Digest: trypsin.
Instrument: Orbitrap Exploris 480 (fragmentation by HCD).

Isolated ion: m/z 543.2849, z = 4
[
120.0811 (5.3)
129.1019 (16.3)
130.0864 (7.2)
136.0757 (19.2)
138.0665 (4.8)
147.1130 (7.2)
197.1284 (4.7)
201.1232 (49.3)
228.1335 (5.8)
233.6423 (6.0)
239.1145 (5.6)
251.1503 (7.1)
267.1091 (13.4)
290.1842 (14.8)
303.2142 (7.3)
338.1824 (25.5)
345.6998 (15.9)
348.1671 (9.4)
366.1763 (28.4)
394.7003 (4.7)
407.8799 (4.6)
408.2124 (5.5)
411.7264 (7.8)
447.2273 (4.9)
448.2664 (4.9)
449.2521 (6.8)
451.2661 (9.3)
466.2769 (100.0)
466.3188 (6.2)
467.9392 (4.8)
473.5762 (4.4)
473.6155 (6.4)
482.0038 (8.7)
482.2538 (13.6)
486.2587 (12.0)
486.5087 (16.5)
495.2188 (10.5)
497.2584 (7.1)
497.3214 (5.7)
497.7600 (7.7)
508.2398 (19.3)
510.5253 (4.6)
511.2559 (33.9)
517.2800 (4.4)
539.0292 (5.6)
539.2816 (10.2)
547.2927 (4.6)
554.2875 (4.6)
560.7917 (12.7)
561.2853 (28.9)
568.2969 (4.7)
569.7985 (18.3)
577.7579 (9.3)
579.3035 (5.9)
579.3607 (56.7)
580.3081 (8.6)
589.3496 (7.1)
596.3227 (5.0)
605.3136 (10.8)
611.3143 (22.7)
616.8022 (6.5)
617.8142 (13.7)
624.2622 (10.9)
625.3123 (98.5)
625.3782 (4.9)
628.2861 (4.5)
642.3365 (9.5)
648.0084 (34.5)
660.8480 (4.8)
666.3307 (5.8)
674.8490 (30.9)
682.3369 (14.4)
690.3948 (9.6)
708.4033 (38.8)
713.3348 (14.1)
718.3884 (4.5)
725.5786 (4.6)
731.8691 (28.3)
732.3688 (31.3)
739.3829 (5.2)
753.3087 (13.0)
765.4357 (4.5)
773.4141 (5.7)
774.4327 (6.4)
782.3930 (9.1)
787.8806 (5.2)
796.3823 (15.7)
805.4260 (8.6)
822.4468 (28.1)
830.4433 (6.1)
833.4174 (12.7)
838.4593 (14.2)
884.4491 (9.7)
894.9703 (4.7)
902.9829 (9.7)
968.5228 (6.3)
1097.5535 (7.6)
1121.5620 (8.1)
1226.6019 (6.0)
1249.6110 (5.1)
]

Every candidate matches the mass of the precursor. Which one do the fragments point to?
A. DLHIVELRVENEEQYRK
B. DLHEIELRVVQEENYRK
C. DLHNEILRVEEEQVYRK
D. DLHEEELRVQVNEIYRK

(D)

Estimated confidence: secure, 99%
Fragment assignments: 466.2769 = y3, 625.3123 = b10²⁺, 579.3607 = y4, 201.1232 = a2, 708.4033 = y5, 648.0084 = y15³⁺, 732.3688 = b12²⁺ M+1, 674.8490 = b11²⁺, 561.2853 = b9²⁺, 366.1763 = b3, 731.8691 = b12²⁺, 822.4468 = y6, 338.1824 = a3, 136.0757 = Y immonium, 486.5087 = y15⁴⁺ M+1, 129.1019 = y1-H2O, 345.6998 = y5-H2O²⁺, 796.3823 = b13²⁺, 290.1842 = y4²⁺, 838.4593 = y13²⁺, 267.1091 = HE internal, 753.3087 = b6, 486.2587 = y15⁴⁺, 624.2622 = b5, 495.2188 = b4, 539.2816 = precursor-NH3⁴⁺ M+1, 902.9829 = y14²⁺, 690.3948 = y5-H2O, 348.1671 = b3-H2O, 805.4260 = y6-NH3, 1121.5620 = b9, 411.7264 = y6²⁺, 303.2142 = y2, 147.1130 = y1, 130.0864 = y1-NH3, 251.1503 = LH internal, 449.2521 = y3-NH3, 616.8022 = b10-NH3²⁺, 233.6423 = y3²⁺, 228.1335 = VQ internal, 666.3307 = b11-NH3²⁺, 497.3214 = LRVQ internal, 539.0292 = precursor-NH3⁴⁺, 239.1145 = HE-CO internal, 787.8806 = b13-NH3²⁺, 1249.6110 = b10, 448.2664 = y3-H2O